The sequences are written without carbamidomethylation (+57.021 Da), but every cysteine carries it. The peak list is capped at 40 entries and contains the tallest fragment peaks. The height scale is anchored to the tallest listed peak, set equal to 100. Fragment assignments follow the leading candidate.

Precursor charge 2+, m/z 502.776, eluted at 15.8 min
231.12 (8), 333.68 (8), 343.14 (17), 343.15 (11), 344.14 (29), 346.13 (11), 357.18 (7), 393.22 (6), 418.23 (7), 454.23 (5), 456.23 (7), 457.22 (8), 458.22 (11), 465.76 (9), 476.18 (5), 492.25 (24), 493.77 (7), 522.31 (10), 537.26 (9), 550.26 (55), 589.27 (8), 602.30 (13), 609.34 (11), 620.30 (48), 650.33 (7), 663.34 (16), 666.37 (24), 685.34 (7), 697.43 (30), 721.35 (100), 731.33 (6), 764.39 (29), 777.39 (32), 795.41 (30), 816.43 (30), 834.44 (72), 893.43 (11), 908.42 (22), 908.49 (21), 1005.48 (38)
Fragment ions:
y4: 492.25
y5: 620.30
y6: 721.35
y7: 834.44
y5-H2O: 602.30
y7-H2O: 816.43
y8-NH3 2+: 465.76
parent-H2O 2+: 493.77
int LTQD: 458.22
int TQDM: 476.18
Candidates, best first:
- GLLTQDMVK [high]
PTMs: none | Molecular formula: C43H77N11O14S | Matched intensity: 40% | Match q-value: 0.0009 | Protein: Malate dehydrogenase (Oxaloacetate-decarboxylating) (NADP(+)) (Amuc_2106, B2UPN7) | Position in protein: 264-272 | Species: Akkermansia muciniphila | Observed mass: 1003.537 Da | Residues whose order the peaks leave open: G1-L2, D6-K9
Probably co-isolated: LENLFDQK (2+), giving b3 357.18, y4 537.26, y6 764.39, y7 893.43

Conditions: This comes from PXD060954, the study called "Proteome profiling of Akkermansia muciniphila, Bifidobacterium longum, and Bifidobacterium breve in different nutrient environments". organism=Akkermansia muciniphila ATCC BAA-835. Digest: trypsin. The instrument in this experiment was timsTOF Pro.